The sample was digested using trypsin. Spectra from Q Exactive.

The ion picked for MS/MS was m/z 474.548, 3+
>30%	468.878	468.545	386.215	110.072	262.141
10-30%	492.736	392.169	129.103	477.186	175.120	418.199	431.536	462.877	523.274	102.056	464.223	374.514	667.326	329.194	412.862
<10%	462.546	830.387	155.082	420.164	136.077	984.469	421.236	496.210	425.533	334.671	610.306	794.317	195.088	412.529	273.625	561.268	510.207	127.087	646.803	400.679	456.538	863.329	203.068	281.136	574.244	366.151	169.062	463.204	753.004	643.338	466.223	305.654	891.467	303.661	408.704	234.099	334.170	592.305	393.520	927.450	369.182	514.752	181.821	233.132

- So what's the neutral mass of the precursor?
  Evaluating 3 × (m/z − 1.00728) gives 1420.622 Da.

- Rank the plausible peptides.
  EGGGHGPYGSHGGPR [0.99]

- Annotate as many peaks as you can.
    175.12 y1
  329.19 y3
  386.22 y4
  523.27 y5
  262.14 y5 2+
  610.31 y6
  305.65 y6 2+
  667.33 y7
  334.17 y7 2+
  830.39 y8
  927.45 y9
  464.22 y9 2+
  984.47 y10
  492.74 y10 2+
  561.27 y11 2+
  393.52 y12 3+
  412.53 y13 3+
  646.80 y14 2+
  431.54 y14 3+
  369.18 y4-NH3
  592.31 y6-H2O
  169.06 b2-H2O
  420.16 b5-H2O
  477.19 b6-H2O
  574.24 b7-H2O
  794.32 b9-H2O
  102.06 a1
  468.55 p-H2O 3+
  468.88 p-NH3 3+
  127.09 internal-GP-CO
  155.08 internal-GP
  195.09 internal-GH
  110.07 imm H
  136.08 imm Y